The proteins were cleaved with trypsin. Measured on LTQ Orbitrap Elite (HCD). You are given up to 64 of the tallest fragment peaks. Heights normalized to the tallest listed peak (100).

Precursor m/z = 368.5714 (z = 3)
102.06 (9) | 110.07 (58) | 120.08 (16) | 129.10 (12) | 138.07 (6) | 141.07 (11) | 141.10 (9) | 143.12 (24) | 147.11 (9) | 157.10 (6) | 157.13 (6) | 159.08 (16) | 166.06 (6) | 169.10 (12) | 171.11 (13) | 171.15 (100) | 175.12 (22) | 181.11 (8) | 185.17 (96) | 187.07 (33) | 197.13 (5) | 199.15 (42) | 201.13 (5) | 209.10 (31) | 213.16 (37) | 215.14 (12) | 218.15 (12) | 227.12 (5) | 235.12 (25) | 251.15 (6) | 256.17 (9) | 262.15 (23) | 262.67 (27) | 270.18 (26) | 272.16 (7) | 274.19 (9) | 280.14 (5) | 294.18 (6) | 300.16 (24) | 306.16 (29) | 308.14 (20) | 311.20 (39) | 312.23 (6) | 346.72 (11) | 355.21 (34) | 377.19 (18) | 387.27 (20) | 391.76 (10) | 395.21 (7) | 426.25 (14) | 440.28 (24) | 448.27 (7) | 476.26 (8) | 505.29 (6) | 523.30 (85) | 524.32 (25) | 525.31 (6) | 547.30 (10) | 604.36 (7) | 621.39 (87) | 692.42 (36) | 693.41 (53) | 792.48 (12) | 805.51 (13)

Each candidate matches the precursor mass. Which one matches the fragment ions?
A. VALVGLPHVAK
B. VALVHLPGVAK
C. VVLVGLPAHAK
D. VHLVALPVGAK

VVLVGLPAHAK, option C.

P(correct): 99%
Matched peaks: 110.07 -> imm H, 129.10 -> y1-18, 147.11 -> y1, 171.15 -> a2, 199.15 -> b2, 201.13 -> y2-17, 218.15 -> y2, 262.15 -> y5^2, 270.18 -> internal LVG, 280.14 -> internal AHA, 306.16 -> internal PAH, 312.23 -> b3, 355.21 -> y3, 377.19 -> internal PAHA, 426.25 -> y4, 523.30 -> y5, 693.41 -> y7, 792.48 -> y8
Probable co-eluting peptide: LGEIAPHLVR (3+, m/z 368.89): 171.11 -> b2, 175.12 -> y1, 274.19 -> y2, 300.16 -> b3, 387.27 -> y3, 621.39 -> y5, 692.42 -> y6, 805.51 -> y7